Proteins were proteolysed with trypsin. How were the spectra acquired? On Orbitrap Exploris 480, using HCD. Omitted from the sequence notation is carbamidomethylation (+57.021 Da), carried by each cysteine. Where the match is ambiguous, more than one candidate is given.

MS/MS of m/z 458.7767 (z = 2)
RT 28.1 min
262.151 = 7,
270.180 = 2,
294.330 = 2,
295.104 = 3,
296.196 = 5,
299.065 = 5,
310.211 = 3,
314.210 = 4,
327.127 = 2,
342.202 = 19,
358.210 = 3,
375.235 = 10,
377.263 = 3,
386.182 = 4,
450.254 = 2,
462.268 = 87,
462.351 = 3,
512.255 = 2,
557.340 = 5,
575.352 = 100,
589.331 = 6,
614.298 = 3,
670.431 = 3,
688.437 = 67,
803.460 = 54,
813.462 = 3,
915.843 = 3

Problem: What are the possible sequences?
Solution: LDILSLSR
ID confidence: 99%

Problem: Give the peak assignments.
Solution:
575.352: y5
462.268: y4
688.437: y6
803.460: y7
342.202: b3
375.235: y3
262.151: y2
557.340: y5-H2O
314.210: a3
358.210: y3-NH3
670.431: y6-H2O

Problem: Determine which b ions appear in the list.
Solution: b3.

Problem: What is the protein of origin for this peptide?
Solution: ABC1 domain protein (MXAN_0725, Q1DED0), residues 328 to 335.

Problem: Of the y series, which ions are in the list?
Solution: y2, y3, y4, y5, y6 and y7.